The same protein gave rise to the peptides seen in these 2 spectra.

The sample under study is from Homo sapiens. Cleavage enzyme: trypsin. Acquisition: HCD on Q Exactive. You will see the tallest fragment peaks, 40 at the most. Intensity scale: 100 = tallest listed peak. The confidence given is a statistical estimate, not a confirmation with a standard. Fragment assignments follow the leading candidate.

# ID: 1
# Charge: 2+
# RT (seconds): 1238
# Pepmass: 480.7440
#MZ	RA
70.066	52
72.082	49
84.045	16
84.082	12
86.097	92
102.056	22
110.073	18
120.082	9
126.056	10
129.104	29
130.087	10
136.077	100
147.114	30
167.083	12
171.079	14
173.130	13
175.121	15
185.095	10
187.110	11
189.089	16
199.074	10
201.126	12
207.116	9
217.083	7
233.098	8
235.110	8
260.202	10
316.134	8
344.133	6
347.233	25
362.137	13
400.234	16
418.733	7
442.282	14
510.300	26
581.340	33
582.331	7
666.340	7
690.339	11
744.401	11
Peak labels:
m/z 84.05: Imm-E-H2O
m/z 84.08: Imm-K-NH3
m/z 86.10: Imm-L/I
m/z 102.06: a(1)
m/z 129.10: y(1)-H2O
m/z 130.09: y(1)-NH3
m/z 136.08: Imm-Y
m/z 147.11: y(1)
m/z 173.13: int(SL-CO)
m/z 189.09: a(2)
m/z 199.07: b(2)-H2O
m/z 201.13: int(SL)
m/z 207.12: int(YA-CO)
m/z 217.08: b(2)
m/z 235.11: int(YA)
m/z 260.20: y(2)
m/z 347.23: y(3)
m/z 362.14: b(3)-H2O
m/z 510.30: y(4)
m/z 581.34: y(5)
m/z 744.40: y(6)
Possible identities:
* ESYAYSLK [very high, 99%]

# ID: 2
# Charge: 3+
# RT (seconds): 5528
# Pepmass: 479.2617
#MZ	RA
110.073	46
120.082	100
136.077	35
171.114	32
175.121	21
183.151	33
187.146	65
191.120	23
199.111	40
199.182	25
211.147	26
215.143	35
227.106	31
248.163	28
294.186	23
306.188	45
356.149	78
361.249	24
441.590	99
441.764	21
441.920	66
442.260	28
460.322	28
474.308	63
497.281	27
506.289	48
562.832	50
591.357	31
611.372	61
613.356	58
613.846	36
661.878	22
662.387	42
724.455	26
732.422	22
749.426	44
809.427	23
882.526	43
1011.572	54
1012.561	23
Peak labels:
m/z 120.08: Imm-F
m/z 191.12: a(2)
m/z 248.16: y(2)
m/z 361.25: y(3)
m/z 460.32: y(4)
m/z 591.36: y(5)
m/z 662.39: y(6)
m/z 749.43: y(7)
Possible identities:
* FAPEEISAMVLTK [very high, 99%]

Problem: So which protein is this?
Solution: Endoplasmic reticulum chaperone BiP (HSPA5, P11021).

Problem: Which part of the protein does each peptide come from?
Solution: FAPEEISAMVLTK (140-152), ESYAYSLK (566-573).

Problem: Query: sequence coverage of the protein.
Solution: 21/654 residues (3%).